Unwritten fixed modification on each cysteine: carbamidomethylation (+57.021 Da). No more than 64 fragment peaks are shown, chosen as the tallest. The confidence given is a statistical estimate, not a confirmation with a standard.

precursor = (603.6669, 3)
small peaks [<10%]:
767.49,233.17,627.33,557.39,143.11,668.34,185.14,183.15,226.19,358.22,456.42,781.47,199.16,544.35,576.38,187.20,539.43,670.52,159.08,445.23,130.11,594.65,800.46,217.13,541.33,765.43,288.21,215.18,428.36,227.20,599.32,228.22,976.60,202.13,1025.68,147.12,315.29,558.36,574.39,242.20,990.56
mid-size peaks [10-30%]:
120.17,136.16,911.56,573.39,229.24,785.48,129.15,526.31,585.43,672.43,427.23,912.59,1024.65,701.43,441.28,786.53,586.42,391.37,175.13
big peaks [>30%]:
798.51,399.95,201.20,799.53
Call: DIESVQIIIPQNQVGR
Confidence: almost certain
Molecular formula: C78H133N23O26; Calculated mass: 1807.9792 Da; Mass error: -0.2 ppm; Intensity explained: 58%; Bonds covered: 11 of 15; Order not shown by the fragments: D1-I2, N12-G15
Marked peaks: 175.13 (y(1)), 201.20 (a(2)), 215.18 (y(2)-17), 229.24 (b(2)), 358.22 (b(3)), 399.95 (y(7)^2+), 427.23 (b(4)-18), 445.23 (b(4)), 456.42 (y(8)^2+), 526.31 (b(5)-18), 544.35 (b(5)), 573.39 (y(5)), 574.39 (y(5) M+1), 672.43 (b(6)), 701.43 (y(6)), 767.49 (b(7)-18), 781.47 (y(7)-17), 785.48 (b(7)), 786.53 (b(7) M+1), 798.51 (y(7)), 799.53 (y(7) M+1), 911.56 (y(8)), 912.59 (y(8) M+1), 1024.65 (y(9)), 1025.68 (y(9) M+1)

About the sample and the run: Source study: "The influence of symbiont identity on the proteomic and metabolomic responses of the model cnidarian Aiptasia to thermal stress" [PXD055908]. The sample analysed here came from Exaiptasia diaphana. Conditions of this sample: material: host tissue fraction (symbionts removed). The digestion used trypsin. Precursors were fragmented using HCD; instrument: Orbitrap Fusion Lumos. Expect fragment mass errors of up to 0.5 m/z.